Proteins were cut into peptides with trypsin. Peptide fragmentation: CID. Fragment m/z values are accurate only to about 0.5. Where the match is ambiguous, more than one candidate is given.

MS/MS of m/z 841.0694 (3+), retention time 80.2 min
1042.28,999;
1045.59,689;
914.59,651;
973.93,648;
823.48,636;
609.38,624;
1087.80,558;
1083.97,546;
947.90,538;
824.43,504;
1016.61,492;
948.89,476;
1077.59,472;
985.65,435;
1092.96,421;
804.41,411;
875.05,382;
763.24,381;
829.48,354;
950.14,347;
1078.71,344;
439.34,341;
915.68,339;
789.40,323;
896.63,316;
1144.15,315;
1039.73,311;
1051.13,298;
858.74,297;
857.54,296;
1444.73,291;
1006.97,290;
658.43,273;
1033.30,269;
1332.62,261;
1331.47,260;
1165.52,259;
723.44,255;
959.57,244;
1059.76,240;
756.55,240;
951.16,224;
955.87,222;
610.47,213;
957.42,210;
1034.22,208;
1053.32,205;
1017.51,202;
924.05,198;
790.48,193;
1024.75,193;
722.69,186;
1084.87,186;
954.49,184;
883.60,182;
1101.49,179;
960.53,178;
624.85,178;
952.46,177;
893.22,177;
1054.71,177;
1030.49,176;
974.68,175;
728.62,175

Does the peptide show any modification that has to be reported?
No, nothing to report.

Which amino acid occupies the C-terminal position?
The residue is arginine (R).

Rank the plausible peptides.
SEINDVMNIADEIYGTFGITYR
Conf.: near certain
Next best: -

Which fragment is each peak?
y3 439.34; y5 609.38; y5 M+1 610.47; b6 658.43; y6 756.55; b7 789.40; b7 M+1 790.48; b14++ 804.41; y7 857.54; b16++ 883.60; y8 914.59; y8 M+1 915.68; b17++ 957.42; b18++ 985.65; b9 1016.61; b9 M+1 1017.51; b19-H2O++ 1033.30; y18++ 1039.73; b19++ 1042.28; y9 1077.59; y9 M+1 1078.71; b20++ 1092.96; b13 1444.73

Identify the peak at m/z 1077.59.
That's y9 at m/z 1077.59, in other words the last 9 residues (YGTFGITYR), charge 1+.

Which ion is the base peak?
m/z 1042.28 is assigned as b19++, that is, the first 19 residues (SEINDVMNIADEIYGTFGI), charge 2+.

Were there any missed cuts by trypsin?
No, none.